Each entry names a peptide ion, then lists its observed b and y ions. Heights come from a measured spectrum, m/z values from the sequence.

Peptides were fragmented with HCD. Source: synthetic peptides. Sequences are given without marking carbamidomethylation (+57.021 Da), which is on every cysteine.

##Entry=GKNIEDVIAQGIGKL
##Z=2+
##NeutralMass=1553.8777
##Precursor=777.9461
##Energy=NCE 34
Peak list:
186.124; 100.0 "b2"
260.197; 14.0 "y2"
300.167; 30.0 "b3"
317.218; 31.0 "y3"
413.251; 14.0 "b4"
430.302; 6.0 "y4"
487.324; 26.0 "y5"
542.293; 7.0 "b5"
615.382; 8.0 "y6"
657.320; 6.0 "b6"
686.420; 26.0 "y7"
749.435; 2.0 "y14(2+)"
756.389; 8.0 "b7"
799.504; 14.0 "y8"
869.473; 6.0 "b8"
898.572; 7.0 "y9"
940.510; 5.0 "b9"
1013.599; 12.0 "y10"
1068.568; 3.0 "b10"
1125.590; 7.0 "b11"
1142.642; 22.0 "y11"
1238.674; 4.0 "b12"
1255.726; 8.0 "y12"
1295.695; 1.0 "b13"
1369.769; 10.0 "y13"
END

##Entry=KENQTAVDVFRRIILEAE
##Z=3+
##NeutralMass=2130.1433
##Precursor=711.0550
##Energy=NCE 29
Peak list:
148.060; 42.8 "y1"
623.369; 85.7 "y10(2+)"
765.936; 14.3 "y13(2+)"
816.459; 42.8 "y14(2+)"
880.489; 28.6 "y15(2+)"
886.427; 28.6 "b8"
937.510; 85.7 "y16(2+)"
1002.031; 100.0 "y17(2+)"
END

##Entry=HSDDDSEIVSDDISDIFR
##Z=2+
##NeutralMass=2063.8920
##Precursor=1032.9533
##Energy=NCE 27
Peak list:
175.119; 15.0 "y1"
225.098; 40.0 "b2"
340.125; 10.0 "b3"
435.271; 43.0 "y3"
455.152; 36.0 "b4"
570.179; 58.0 "b5"
637.330; 14.0 "y5"
750.414; 36.0 "y6"
786.254; 33.0 "b7"
865.441; 33.0 "y7"
899.338; 54.0 "b8"
998.406; 83.0 "b9"
1067.500; 100.0 "y9"
1166.569; 88.0 "y10"
1200.465; 11.0 "b11"
1279.653; 35.0 "y11"
1315.492; 11.0 "b12"
1408.695; 13.0 "y12"
1495.728; 36.0 "y13"
1610.754; 18.0 "y14"
1630.635; 15.0 "b15"
1725.781; 15.0 "y15"
1927.840; 16.0 "y17"
END

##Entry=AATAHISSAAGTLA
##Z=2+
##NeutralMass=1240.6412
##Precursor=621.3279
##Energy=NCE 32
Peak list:
143.081; 19.7 "b2"
203.139; 100.0 "y2"
405.709; 19.7 "b9(2+)"
441.227; 25.8 "b10(2+)"
452.225; 40.9 "b5"
469.738; 15.1 "b11(2+)"
520.262; 39.4 "b12(2+)"
550.291; 18.2 "y12(2+)"
565.309; 80.3 "b6"
652.341; 28.8 "b7"
739.373; 24.2 "b8"
810.410; 68.2 "b9"
881.448; 53.0 "b10"
938.469; 98.5 "b11"
1039.517; 93.9 "b12"
END

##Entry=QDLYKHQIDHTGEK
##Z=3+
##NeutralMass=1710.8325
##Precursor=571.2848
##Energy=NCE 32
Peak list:
147.113; 47.5 "y1"
244.093; 30.0 "b2"
276.155; 10.0 "y2"
286.145; 12.5 "y5(2+)"
333.177; 30.0 "y3"
343.659; 5.0 "y6(2+)"
357.177; 15.0 "b3"
393.201; 22.5 "b6(2+)"
400.201; 2.5 "y7(2+)"
434.225; 40.0 "y4"
464.230; 12.5 "y8(2+)"
520.240; 2.5 "b4"
532.760; 95.0 "y9(2+)"
571.283; 100.0 "y5"
596.807; 47.5 "y10(2+)"
678.339; 55.0 "y11(2+)"
686.310; 62.5 "y6"
734.881; 50.0 "y12(2+)"
783.371; 15.0 "b13(2+)"
785.394; 7.5 "b6"
792.394; 35.0 "y13(2+)"
799.394; 52.5 "y7"
927.453; 27.5 "y8"
1064.512; 25.0 "y9"
END

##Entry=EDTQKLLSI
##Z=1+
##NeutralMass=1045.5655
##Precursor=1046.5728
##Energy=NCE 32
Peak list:
245.077; 18.0 "b2"
346.124; 14.0 "b3"
474.183; 31.0 "b4"
573.397; 16.0 "y5"
602.278; 24.0 "b5"
715.362; 100.0 "b6"
828.446; 34.0 "b7"
915.478; 10.0 "b8"
END

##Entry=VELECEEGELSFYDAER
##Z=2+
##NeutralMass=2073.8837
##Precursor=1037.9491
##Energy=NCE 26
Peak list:
175.119; 11.0 "y1"
229.118; 73.0 "b2"
304.162; 9.0 "y2"
342.202; 30.0 "b3"
375.199; 31.0 "y3"
471.245; 23.0 "b4"
490.226; 38.0 "y4"
631.276; 5.0 "b5"
653.289; 52.0 "y5"
760.318; 17.0 "b6"
800.357; 49.0 "y6"
802.830; 13.0 "y13(2+)"
867.352; 11.0 "y14(2+)"
887.389; 89.0 "y7"
889.361; 18.0 "b7"
923.894; 11.0 "y15(2+)"
946.382; 8.0 "b8"
1000.473; 69.0 "y8"
1075.425; 22.0 "b9"
1129.516; 29.0 "y9"
1186.537; 100.0 "y10"
1188.509; 12.0 "b10"
1315.580; 67.0 "y11"
1444.623; 38.0 "y12"
1604.653; 46.0 "y13"
1733.696; 24.0 "y14"
1846.780; 9.0 "y15"
END

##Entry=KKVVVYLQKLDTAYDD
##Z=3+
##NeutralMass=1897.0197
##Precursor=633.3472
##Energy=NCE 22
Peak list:
129.102; 3.0 "b2(2+)"
134.045; 25.0 "y1"
249.072; 83.0 "y2"
356.266; 2.0 "b3"
359.237; 3.0 "b6(2+)"
412.135; 19.0 "y3"
415.779; 9.0 "b7(2+)"
455.334; 3.0 "b4"
479.808; 6.0 "b8(2+)"
483.172; 3.0 "y4"
543.855; 7.0 "b9(2+)"
554.402; 9.0 "b5"
584.220; 3.0 "y5"
591.288; 2.0 "y10(2+)"
600.397; 7.0 "b10(2+)"
657.911; 12.0 "b11(2+)"
699.247; 1.0 "y6"
708.435; 11.0 "b12(2+)"
717.466; 5.0 "b6"
743.953; 88.0 "b13(2+)"
812.331; 2.0 "y7"
825.485; 100.0 "b14(2+)"
830.550; 4.0 "b7"
882.998; 40.0 "b15(2+)"
940.426; 4.0 "y8"
958.608; 2.0 "b8"
1068.484; 4.0 "y9"
END

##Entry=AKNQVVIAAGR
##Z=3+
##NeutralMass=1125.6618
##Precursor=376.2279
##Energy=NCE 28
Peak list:
175.119; 10.0 "y1"
187.611; 2.0 "y4(2+)"
200.139; 3.0 "b2"
221.624; 2.0 "b4(2+)"
232.140; 8.0 "y2"
244.153; 4.0 "y5(2+)"
271.158; 6.0 "b5(2+)"
303.178; 31.0 "y3"
314.182; 3.0 "b3"
320.692; 2.0 "b6(2+)"
374.215; 93.0 "y4"
412.753; 4.0 "b8(2+)"
442.241; 17.0 "b4"
487.299; 100.0 "y5"
541.309; 28.0 "b5"
586.367; 21.0 "y6"
640.378; 17.0 "b6"
753.462; 2.0 "b7"
END

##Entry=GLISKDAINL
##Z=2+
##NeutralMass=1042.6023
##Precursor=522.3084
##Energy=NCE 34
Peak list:
132.102; 40.9 "y1"
171.113; 73.9 "b2"
246.145; 80.7 "y2"
284.197; 19.3 "b3"
371.229; 11.4 "b4"
614.351; 21.6 "b6"
673.388; 28.4 "y6"
685.388; 92.0 "b7"
760.420; 100.0 "y7"
798.472; 52.3 "b8"
873.504; 53.4 "y8"
912.515; 31.8 "b9"
END

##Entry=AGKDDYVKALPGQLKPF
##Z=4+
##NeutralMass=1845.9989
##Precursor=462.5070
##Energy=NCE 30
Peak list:
129.066; 4.0 "b2"
166.086; 39.0 "y1"
252.663; 4.0 "y4(2+)"
257.161; 4.0 "b3"
263.139; 100.0 "y2"
316.692; 2.0 "y5(2+)"
372.188; 5.0 "b4"
391.234; 25.0 "y3"
393.729; 6.0 "y7(2+)"
439.224; 8.0 "b8(2+)"
450.271; 5.0 "y8(2+)"
454.271; 2.0 "y12(3+)"
474.743; 32.0 "b9(2+)"
487.215; 7.0 "b5"
504.318; 23.0 "y4"
531.285; 73.0 "b10(2+)"
561.314; 2.0 "b16(3+)"
608.322; 11.0 "b12(2+)"
632.377; 5.0 "y5"
650.278; 14.0 "b6"
689.398; 7.0 "y6"
749.346; 25.0 "b7"
786.451; 1.0 "y7"
877.441; 7.0 "b8"
948.479; 3.0 "b9"
1061.563; 5.0 "b10"
END